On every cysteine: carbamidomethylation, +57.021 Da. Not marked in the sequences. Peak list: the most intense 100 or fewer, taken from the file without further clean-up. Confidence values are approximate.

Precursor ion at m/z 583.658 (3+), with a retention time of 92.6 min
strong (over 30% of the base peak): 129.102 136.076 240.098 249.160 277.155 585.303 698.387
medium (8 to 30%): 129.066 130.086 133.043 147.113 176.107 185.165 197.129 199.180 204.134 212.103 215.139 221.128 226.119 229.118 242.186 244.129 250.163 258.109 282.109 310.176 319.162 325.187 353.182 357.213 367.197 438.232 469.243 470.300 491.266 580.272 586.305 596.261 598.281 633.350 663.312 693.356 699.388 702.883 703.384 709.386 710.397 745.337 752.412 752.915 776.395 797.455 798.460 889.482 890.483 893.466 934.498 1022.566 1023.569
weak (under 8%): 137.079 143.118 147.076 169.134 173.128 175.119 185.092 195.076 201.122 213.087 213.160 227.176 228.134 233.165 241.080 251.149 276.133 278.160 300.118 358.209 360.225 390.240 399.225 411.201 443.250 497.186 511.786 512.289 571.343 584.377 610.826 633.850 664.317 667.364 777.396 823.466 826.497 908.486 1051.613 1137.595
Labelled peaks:
mz,ion
147.11,y1 +K
310.18,y2 +Y
367.20,y3 +G
438.23,y4 +A
585.30,y5 +F
698.39,y6 +I
797.46,y7 +V
1022.57,y9 +PQ
511.79,y9²⁺
1137.60,y10 +D
633.35,y11²⁺ +K
258.11,b2 +EQ
129.10,y1-H2O
130.09,y1-NH3
147.08,y2-NH3²⁺
908.49,y8-NH3
240.10,b2-H2O
241.08,b2-NH3
353.18,b3-H2O
709.39,b6-H2O
934.50,b8-H2O
276.13,internal FAG
325.19,internal PQV
357.21,internal LKD
469.24,internal KDPQ
470.30,internal LLKD
136.08,immonium Y
137.08,immonium Y+i
512.29,y9²⁺+i
586.31,y5+i
633.85,y11²⁺+i
699.39,y6+i
798.46,y7+i
1023.57,y9+i
Peptide call: EQLLKDPQVIFAGYK
Match confidence: almost certain
Mods: none
Calculated mass: 1747.9509 Da
Intensity explained: 47%
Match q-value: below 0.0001
Protein match: DNA-directed RNA polymerase RBP11-like dimerisation domain-containing protein (NEMVEDRAFT_v1g117224, A7SGE2)
Protein positions: 48-62
Taxon: Nematostella vectensis
Measured neutral mass: 1747.952 Da

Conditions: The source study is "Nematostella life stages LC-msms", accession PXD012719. Species of origin: Nematostella vectensis. The digest was prepared with trypsin. These are HCD spectra acquired on Q Exactive.